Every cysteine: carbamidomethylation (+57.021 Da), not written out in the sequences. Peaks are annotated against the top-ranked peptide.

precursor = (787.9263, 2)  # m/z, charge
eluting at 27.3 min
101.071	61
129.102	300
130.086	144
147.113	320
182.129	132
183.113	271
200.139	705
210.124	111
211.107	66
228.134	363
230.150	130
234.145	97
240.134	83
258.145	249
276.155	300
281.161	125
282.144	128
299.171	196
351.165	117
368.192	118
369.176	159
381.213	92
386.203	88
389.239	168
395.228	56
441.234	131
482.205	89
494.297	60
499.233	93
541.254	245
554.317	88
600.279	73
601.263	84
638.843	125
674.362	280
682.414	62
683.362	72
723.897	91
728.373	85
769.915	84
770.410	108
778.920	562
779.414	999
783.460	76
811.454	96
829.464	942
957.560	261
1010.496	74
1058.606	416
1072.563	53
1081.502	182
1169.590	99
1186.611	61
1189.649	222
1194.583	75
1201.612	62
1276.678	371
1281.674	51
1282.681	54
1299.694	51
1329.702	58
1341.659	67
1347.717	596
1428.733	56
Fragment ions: 147.113 y1 +K | 276.155 y2 +E | 389.239 y3 +I | 829.464 y7 | 957.560 y8 +K | 1058.606 y9 +T | 1189.649 y10 +M | 1276.678 y11 +S | 638.843 y11 2+ | 1347.717 y12 +A | 674.362 y12 2+ | 723.897 y13 2+ +V | 228.134 b2 +QV | 299.171 b3 +A | 386.203 b4 +S | 1186.611 b11 | 1299.694 b12 +I | 1428.733 b13 +E | 129.102 y1-H2O | 130.086 y1-NH3 | 258.145 y2-H2O | 811.454 y7-H2O | 1329.702 y12-H2O | 210.124 b2-H2O | 211.107 b2-NH3 | 281.161 b3-H2O | 282.144 b3-NH3 | 368.192 b4-H2O | 369.176 b4-NH3 | 499.233 b5-H2O | 600.279 b6-H2O | 601.263 b6-NH3 | 728.373 b7-H2O | 1169.590 b11-NH3 | 1281.674 b12-H2O | 101.071 a1 | 200.139 a2 | 778.920 p-H2O 2+ | 779.414 p-NH3 2+ | 230.150 int(TK) | 441.234 int(PTT[Formyl]I) | 554.317 int(PTT[Formyl]II) | 683.362 int(PTT[Formyl]IIE) | 1282.681 b12-H2O M+1
Match: QVASMTKPTT[Formyl]IIEK - uncertain; else QVASMTKPT[Formyl]TIIEK - uncertain
Taxon: Homo sapiens; Measured neutral mass: 1573.838 Da

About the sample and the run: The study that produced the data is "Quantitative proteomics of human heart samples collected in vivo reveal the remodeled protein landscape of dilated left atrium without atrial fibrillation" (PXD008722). Species: Homo sapiens. Sample details: material: right atrium biopsy; clinical group: mitral valve regurgitation; fraction: 1. The digest was prepared with trypsin. The spectra come from Q Exactive, and fragmentation was by HCD.